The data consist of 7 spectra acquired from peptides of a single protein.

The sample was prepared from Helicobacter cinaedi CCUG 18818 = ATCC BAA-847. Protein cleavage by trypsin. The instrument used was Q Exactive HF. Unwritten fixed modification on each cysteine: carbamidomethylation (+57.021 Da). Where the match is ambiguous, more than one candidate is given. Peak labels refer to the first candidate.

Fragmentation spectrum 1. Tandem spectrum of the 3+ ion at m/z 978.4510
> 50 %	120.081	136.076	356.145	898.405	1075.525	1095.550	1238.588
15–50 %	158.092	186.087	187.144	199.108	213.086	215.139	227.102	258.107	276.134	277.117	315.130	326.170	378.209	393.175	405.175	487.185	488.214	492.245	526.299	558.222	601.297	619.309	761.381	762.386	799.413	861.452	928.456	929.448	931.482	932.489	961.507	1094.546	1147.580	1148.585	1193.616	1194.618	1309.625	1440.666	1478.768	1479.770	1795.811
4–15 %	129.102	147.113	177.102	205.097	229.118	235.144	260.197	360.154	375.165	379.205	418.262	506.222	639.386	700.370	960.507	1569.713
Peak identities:
- 120.081: immonium F
- 129.102: y1-H2O
- 136.076: immonium Y
- 147.113: y1
- 177.102: int(GF-CO)
- 199.108: int(PE-CO)
- 205.097: int(GF)
- 227.102: int(PE)
- 229.118: int(VE)
- 258.107: int(EAG)
- 260.197: y2
- 276.134: b3
- 277.117: int(FE)
- 356.145: int(PEE)
- 405.175: b4
- 487.185: int(PEEM)
- 488.214: b5-H2O
- 506.222: b5
- 526.299: y4
- 558.222: int(PEEMA)
- 601.297: b6-H2O
- 619.309: b6
- 639.386: y5
- 700.370: b7-H2O
- 799.413: y6
- 898.405: y14 2+
- 928.456: y7
- 1075.525: y8
- 1238.588: y9
- 1309.625: y10
- 1440.666: y11
- 1569.713: y12
- 1795.811: y14
Candidate peptides:
- AGFETLVEAGYPEEMAYFECLHELK: very high, 99%
Probably mixed in: TLYVGNLVYAVTQDELR (2+), giving b2 215.139, y6 761.381, y8 931.482, y9 1094.546, y10 1193.616

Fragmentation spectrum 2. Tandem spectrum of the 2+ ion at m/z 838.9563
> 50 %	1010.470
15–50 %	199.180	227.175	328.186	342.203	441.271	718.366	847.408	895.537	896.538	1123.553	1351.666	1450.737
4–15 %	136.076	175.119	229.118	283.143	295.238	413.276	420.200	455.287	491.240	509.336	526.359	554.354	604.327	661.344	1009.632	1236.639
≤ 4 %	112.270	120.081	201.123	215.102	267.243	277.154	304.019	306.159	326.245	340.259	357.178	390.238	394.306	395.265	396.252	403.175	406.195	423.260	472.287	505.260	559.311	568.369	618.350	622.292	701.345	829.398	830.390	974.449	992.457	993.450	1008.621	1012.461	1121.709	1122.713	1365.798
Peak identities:
- 136.076: immonium Y
- 175.119: y1
- 199.180: a2
- 201.123: int(DL-CO)
- 215.102: int(VD)
- 227.175: b2
- 229.118: int(DL)
- 277.154: int(IY)
- 306.159: y2
- 326.245: b3
- 328.186: int(IVD)
- 342.203: int(DLI)
- 357.178: int(EGGL)
- 390.238: int(LIY)
- 403.175: y3-NH3
- 406.195: int(IYE)
- 413.276: a4
- 420.200: y3
- 423.260: b4-H2O
- 441.271: b4
- 491.240: y4
- 526.359: a5
- 554.354: b5
- 604.327: y5
- 661.344: y6
- 701.345: y7-NH3
- 718.366: y7
- 829.398: y8-H2O
- 847.408: y8
- 992.457: y9-H2O
- 993.450: y9-NH3
- 1010.470: y9
- 1123.553: y10
- 1236.639: y11
- 1351.666: y12
- 1450.737: y13
Candidate peptides:
- LIVDLIYEGGLANMR: very high, 99%

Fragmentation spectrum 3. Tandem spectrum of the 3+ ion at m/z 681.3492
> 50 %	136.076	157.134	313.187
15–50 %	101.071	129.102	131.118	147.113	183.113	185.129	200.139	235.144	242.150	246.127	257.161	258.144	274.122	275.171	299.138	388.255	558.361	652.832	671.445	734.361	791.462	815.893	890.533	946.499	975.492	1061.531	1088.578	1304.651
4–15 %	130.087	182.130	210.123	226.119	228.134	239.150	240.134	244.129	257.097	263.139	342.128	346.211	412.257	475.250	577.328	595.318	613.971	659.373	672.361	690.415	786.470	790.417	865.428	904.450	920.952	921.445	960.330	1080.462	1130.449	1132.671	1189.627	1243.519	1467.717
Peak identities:
- 101.071: immonium Q
- 129.102: y1-H2O
- 130.087: y1-NH3
- 136.076: immonium Y
- 147.113: y1
- 157.134: a2
- 185.129: b2
- 200.139: int(QV-CO)
- 228.134: int(QV)
- 235.144: int(VY-CO)
- 242.150: int(LQ)
- 244.129: int(DK)
- 257.161: y2-H2O
- 258.144: y2-NH3
- 263.139: int(VY)
- 275.171: y2
- 313.187: b3
- 388.255: y3
- 412.257: b4
- 558.361: y5
- 595.318: y10 2+
- 652.832: y11 2+
- 671.445: y6
- 734.361: y12 2+
- 786.470: y7
- 815.893: y13 2+
- 865.428: y14 2+
- 946.499: y8
- 1061.531: y9
- 1189.627: y10
- 1304.651: y11
- 1467.717: y12
Candidate peptides:
- ALQVYYDKDCDLGLIQK: very high, 99%

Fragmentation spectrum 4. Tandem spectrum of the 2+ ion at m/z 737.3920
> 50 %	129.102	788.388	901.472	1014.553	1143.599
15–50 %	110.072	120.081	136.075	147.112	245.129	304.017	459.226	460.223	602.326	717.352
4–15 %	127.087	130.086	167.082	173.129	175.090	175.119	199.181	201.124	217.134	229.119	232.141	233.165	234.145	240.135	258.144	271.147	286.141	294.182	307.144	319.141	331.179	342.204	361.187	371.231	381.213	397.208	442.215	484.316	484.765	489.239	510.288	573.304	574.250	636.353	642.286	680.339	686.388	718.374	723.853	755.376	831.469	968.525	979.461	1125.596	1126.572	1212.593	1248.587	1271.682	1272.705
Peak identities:
- 175.090: a2
- 175.119: y1
- 201.124: int(DI-CO)
- 229.119: int(DI)
- 232.141: y2
- 240.135: int(KE-H2O)
- 258.144: int(KE)
- 331.179: b3
- 361.187: y3
- 371.231: int(KEI)
- 442.215: b4-H2O
- 460.223: b4
- 484.316: int(KEIL)
- 484.765: b9-NH3 2+
- 489.239: y4
- 573.304: b5
- 602.326: y5
- 636.353: y11 2+
- 686.388: b6
- 717.352: y6
- 788.388: y7
- 901.472: y8
- 1014.553: y9
- 1125.596: y10-H2O
- 1126.572: y10-NH3
- 1143.599: y10
- 1271.682: y11
Candidate peptides:
- AMKEILADIQEGR: very high, 99%

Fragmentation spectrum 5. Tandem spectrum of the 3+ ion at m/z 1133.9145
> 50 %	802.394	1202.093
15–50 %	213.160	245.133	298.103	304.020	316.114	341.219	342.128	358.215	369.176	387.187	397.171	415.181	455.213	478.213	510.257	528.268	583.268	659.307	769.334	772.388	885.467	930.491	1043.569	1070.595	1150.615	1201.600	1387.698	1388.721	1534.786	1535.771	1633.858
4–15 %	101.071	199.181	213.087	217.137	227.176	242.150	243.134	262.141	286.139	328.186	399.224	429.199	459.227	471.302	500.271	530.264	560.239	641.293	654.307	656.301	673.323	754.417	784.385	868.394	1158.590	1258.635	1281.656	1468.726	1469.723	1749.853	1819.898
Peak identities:
- 101.071: immonium Q
- 199.181: int(IL-CO)
- 213.087: int(PD)
- 213.160: int(VI)
- 217.137: int(IM-CO)
- 227.176: int(IL)
- 242.150: int(LQ)
- 243.134: int(EL)
- 245.133: int(IM)
- 262.141: y2
- 286.139: int(ADV)
- 298.103: b3-H2O
- 316.114: b3
- 328.186: int(DVI)
- 342.128: int(PDE)
- 358.215: int(IMI)
- 387.187: a4
- 397.171: b4-H2O
- 399.224: int(ADVI)
- 415.181: b4
- 455.213: int(IPDE)
- 459.227: int(DVIM)
- 471.302: int(IMIL)
- 478.213: y4
- 500.271: a5
- 510.257: b5-H2O
- 528.268: b5
- 583.268: int(PDELQ)
- 641.293: b6-H2O
- 654.307: int(PDELQA)
- 659.307: b6
- 772.388: b7
- 784.385: y7-H2O
- 802.394: y7
- 885.467: b8
- 930.491: y8
- 1043.569: y9
- 1158.590: y10
- 1201.600: y21 2+
- 1202.093: y21 2+ 13C
- 1387.698: y12
- 1534.786: y13
- 1633.858: y14
- 1749.853: b16-NH3
- 1819.898: y16
Candidate peptides:
- EADVIMILIPDELQADVFTQDIKPNLSEDK: very high, 99%

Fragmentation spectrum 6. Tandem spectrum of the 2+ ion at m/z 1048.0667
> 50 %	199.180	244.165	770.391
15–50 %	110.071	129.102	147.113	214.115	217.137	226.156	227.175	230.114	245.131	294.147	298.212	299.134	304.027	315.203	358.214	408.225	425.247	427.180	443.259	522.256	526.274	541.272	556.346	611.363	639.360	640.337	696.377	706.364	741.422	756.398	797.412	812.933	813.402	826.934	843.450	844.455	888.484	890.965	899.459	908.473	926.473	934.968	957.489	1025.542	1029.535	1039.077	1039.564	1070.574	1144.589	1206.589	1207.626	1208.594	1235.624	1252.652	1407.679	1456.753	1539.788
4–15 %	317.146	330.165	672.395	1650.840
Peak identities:
- 110.071: immonium H
- 129.102: y1-H2O
- 147.113: y1
- 199.180: a2
- 226.156: y2-H2O
- 227.175: b2
- 244.165: y2
- 298.212: b3
- 315.203: y3
- 425.247: y4-H2O
- 443.259: y4
- 556.346: y5
- 611.363: a6
- 639.360: b6
- 696.377: b7
- 706.364: b13 2+
- 741.422: y7
- 770.391: b14 2+
- 797.412: y14 2+
- 826.934: b15 2+
- 843.450: b8
- 844.455: b8 13C
- 888.484: y8
- 890.965: b16 2+
- 899.459: y16 2+
- 926.473: b17 2+
- 934.968: y17 2+
- 957.489: b9
- 1025.542: y9
- 1039.077: p-H2O 2+
- 1039.564: p-NH3 2+
- 1070.574: b10
- 1207.626: b11
- 1456.753: y13
- 1539.788: b14
- 1650.840: y15
Candidate peptides:
- IIAFGHGFNIHFGQIQAPK: very high, 99%

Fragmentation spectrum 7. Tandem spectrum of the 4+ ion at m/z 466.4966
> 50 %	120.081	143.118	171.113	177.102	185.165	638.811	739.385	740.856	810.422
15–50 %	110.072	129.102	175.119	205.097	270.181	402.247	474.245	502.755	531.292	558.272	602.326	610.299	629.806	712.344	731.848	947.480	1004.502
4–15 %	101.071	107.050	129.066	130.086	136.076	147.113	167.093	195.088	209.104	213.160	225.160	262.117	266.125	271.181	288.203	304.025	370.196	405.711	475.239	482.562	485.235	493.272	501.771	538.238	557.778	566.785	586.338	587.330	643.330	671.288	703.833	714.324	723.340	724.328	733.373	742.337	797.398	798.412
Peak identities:
- 101.071: immonium Q
- 110.072: immonium H
- 120.081: immonium F
- 143.118: a2
- 167.093: int(GH-CO)
- 171.113: b2
- 175.119: y1
- 177.102: int(GF-CO)
- 185.165: int(VI-CO)
- 195.088: int(GH)
- 205.097: int(GF)
- 209.104: int(HA)
- 213.160: int(VI)
- 262.117: int(GFG)
- 266.125: int(GHA)
- 270.181: b3
- 288.203: y2
- 370.196: y6 2+
- 402.247: y3
- 405.711: y7 2+
- 474.245: y8 2+
- 502.755: y9 2+
- 531.292: y4
- 557.778: y10-H2O 2+
- 558.272: y10-NH3 2+
- 566.785: y10 2+
- 602.326: y5
- 610.299: y11 2+
- 629.806: y12-H2O 2+
- 638.811: y12 2+
- 703.833: y13-NH3 2+
- 712.344: y13 2+
- 731.848: y14-H2O 2+
- 739.385: y6
- 740.856: y14 2+
- 797.398: y15 2+
- 810.422: y7
- 947.480: y8
- 1004.502: y9
Candidate peptides:
- VAVIGFGSQGHAHAENLR: very high, 99%

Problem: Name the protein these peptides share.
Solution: Ketol-acid reductoisomerase (NADP(+)) (ilvC, A0AAI8MPY0).

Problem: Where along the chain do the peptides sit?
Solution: ALQVYYDKDCDLGLIQK (2-18), VAVIGFGSQGHAHAENLR (21-38), EADVIMILIPDELQADVFTQDIKPNLSEDK (74-103), IIAFGHGFNIHFGQIQAPK (104-122), AGFETLVEAGYPEEMAYFECLHELK (211-235), LIVDLIYEGGLANMR (236-250), AMKEILADIQEGR (276-288).

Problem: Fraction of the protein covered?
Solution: 137 of 341 residues, which is 40%.